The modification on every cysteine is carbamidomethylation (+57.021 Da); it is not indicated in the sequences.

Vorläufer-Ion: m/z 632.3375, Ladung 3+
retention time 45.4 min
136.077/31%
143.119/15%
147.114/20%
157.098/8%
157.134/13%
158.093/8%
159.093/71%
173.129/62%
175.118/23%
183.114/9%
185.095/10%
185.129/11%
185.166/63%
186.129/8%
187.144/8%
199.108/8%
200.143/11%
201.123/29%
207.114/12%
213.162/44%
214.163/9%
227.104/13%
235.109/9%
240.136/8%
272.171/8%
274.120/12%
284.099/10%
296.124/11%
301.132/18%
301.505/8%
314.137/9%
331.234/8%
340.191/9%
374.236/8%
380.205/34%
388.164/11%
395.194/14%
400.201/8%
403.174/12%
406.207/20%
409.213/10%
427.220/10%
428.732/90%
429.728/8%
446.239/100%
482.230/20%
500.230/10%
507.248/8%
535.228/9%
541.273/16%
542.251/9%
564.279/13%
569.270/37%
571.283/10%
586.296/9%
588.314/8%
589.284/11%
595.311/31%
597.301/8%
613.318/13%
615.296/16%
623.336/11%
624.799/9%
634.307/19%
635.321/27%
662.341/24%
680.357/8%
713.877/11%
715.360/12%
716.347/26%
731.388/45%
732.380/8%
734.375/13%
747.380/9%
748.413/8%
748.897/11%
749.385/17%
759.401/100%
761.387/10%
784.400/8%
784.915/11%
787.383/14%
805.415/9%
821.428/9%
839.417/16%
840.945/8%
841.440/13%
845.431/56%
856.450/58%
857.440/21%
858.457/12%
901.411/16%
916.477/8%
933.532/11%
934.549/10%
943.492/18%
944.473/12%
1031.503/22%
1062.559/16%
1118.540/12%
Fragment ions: y1 175.118; y6 662.341; y7 759.401; y7^2+ 380.205; y8 856.450; y8^2+ 428.732; y9 943.492; b3 314.137; b5 500.230; b6 613.318; b8 839.417; y1-17 158.093; b3-18 296.124; b4-18 395.194; b5-18 482.230; b6-18 595.311; a2 185.095; int. SIPE 427.220
Proposed peptides:
1) DPTVSIPELSPPGTEVTR: 99%
Mods: none
Formula: C82H135N21O30
Calculated monoisotopic mass: 1893.9684 Da
Bond coverage: 9 of 17
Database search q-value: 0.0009
Residues whose order the peaks leave open: D1-T3, V4-S5, P7-E8, G13-T17
Probably co-isolated: FSWNVWPSSR, charge 2, m/z 633.31; its peaks: b2 235.109; y4 446.239; b4 535.228; y6 731.388; y7 845.431; y8 1031.503; y9 1118.540

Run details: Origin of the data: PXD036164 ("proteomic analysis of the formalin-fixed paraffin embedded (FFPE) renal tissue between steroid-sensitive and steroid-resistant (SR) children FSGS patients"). Species of origin: Homo sapiens. The peptides come from proteins digested with trypsin. Fragment spectra were generated by HCD and measured on Q Exactive HF.